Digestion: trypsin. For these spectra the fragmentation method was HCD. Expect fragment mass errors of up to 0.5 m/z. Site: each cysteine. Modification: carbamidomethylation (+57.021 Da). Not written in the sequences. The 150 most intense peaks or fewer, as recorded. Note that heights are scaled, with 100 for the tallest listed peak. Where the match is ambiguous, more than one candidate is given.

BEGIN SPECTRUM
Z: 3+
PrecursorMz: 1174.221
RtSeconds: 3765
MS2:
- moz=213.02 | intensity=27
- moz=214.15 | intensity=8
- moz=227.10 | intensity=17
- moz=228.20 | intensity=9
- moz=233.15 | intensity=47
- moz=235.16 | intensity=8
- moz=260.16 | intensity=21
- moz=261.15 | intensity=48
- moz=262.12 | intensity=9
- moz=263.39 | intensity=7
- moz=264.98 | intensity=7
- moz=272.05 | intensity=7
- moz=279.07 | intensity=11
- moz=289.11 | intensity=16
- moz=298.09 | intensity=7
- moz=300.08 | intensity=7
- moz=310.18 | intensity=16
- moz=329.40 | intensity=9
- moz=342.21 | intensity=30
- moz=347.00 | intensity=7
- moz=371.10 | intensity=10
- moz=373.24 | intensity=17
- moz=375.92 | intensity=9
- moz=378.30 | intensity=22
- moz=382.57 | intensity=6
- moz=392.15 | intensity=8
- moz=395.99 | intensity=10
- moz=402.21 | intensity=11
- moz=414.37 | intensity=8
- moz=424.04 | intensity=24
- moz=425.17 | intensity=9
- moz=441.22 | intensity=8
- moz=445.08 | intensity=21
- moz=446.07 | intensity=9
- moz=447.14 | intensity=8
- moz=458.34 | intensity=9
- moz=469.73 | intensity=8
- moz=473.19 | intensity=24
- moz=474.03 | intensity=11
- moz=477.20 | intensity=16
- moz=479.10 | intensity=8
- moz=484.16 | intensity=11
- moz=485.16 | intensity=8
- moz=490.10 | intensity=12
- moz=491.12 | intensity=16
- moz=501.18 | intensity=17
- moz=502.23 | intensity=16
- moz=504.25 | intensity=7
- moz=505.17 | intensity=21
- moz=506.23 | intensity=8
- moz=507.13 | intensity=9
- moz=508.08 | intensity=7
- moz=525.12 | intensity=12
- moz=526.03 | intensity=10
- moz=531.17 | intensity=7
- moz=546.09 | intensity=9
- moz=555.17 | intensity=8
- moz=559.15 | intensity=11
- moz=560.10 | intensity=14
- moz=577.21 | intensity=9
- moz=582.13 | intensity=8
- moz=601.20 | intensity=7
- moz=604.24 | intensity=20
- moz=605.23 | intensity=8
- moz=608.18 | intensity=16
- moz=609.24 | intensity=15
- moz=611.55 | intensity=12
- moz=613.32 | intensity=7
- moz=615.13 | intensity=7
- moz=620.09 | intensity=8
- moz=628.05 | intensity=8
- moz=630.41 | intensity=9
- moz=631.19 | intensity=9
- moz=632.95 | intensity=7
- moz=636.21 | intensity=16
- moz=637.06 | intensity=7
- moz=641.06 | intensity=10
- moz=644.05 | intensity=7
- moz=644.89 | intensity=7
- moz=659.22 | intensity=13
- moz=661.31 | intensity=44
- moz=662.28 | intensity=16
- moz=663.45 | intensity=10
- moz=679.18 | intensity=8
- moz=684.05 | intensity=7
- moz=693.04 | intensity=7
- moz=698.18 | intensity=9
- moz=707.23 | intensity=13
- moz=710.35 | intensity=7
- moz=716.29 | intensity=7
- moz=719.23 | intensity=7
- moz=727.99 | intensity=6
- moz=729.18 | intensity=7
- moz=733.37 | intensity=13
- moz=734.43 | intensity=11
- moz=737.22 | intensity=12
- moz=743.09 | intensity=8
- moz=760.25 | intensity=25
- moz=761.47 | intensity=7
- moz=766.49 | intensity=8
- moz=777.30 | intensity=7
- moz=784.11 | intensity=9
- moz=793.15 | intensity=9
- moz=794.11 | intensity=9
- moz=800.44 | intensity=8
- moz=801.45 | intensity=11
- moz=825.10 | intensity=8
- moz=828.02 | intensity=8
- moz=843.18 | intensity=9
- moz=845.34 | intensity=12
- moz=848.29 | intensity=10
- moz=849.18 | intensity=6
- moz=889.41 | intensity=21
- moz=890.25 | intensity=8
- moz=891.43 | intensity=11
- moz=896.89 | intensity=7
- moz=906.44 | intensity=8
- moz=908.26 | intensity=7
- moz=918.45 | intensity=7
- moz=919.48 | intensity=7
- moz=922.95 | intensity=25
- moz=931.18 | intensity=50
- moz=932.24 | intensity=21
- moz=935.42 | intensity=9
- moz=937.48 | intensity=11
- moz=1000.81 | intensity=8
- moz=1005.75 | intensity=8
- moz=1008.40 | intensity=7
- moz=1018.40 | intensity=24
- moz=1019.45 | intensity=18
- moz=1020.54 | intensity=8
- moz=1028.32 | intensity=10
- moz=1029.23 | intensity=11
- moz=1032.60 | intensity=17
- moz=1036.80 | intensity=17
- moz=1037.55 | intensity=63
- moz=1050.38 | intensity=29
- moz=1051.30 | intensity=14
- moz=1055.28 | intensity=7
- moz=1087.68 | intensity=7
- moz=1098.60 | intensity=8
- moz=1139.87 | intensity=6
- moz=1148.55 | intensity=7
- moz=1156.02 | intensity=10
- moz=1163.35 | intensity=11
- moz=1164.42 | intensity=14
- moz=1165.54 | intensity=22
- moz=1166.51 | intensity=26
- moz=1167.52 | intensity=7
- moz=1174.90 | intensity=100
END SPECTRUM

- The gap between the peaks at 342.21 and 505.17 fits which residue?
  For a gap of 162.96, the match is tyrosine (Y), with residue mass 163.06.

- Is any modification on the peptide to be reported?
  Negative.

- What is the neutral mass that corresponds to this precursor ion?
  That works out to 3519.641 Da: (m/z − 1.00728) × 3.

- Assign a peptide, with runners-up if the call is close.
  LLDYVEDSDLADVPDPYYTGNFEEVCQLIK
Posterior probability: 99%

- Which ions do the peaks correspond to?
    260.16 y2
  373.24 y3
  501.18 y4
  661.31 y5
  760.25 y6
  889.41 y7
  1018.40 y8
  1165.54 y9
  931.18 y15^2
  227.10 b2
  342.21 b3
  505.17 b4
  604.24 b5
  733.37 b6
  848.29 b7
  935.42 b8
  1050.38 b9
  1148.55 y9-17
  506.23 b4 iso1
  605.23 b5 iso1
  662.28 y5 iso1
  849.18 b7 iso1
  890.25 y7 iso1
  1019.45 y8 iso1
  1051.30 b9 iso1